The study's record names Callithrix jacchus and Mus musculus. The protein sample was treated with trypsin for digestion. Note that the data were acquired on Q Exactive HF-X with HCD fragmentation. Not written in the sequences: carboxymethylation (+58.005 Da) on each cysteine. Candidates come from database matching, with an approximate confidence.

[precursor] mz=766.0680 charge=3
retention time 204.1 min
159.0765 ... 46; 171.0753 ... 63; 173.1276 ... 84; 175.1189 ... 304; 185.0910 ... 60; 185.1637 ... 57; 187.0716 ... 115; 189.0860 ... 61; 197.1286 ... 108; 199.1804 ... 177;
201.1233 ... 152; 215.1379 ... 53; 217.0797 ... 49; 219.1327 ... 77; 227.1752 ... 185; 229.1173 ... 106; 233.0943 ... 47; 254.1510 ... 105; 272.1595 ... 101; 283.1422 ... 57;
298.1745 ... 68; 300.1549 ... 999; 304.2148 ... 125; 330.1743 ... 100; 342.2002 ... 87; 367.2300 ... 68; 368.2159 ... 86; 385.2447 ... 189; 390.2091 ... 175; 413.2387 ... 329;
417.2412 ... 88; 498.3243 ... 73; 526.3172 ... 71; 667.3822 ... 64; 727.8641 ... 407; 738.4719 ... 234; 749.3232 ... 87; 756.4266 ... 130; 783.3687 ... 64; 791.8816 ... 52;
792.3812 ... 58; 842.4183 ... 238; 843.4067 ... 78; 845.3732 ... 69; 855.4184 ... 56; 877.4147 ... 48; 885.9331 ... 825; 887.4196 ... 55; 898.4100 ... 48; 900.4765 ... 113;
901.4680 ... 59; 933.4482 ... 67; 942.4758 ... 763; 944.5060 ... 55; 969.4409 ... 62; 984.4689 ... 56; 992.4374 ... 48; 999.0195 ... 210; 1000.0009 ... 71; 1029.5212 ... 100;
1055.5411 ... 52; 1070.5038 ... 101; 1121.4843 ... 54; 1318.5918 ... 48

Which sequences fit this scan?
ADLLLSTQPGRDEGSPLELER, secure

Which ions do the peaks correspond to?
159.0765,a2
171.0753,int. ST-H2O
173.1276,int. LS-CO
175.1189,y1
185.0910,int. SP
187.0716,b2
189.0860,int. ST
199.1804,int. LL-CO
201.1233,int. LS
227.1752,int. LL
229.1173,int. DL
272.1595,a3
283.1422,int. QPG
298.1745,int. SPL
300.1549,b3
342.2002,int. DLL
385.2447,a4
413.2387,b4
417.2412,y3
498.3243,a5
526.3172,b5
727.8641,y13^2+
756.4266,y6
842.4183,y15^2+
877.4147,y16-NH3^2+
885.9331,y16^2+
900.4765,y8
942.4758,y17^2+
999.0195,y18^2+
1029.5212,y9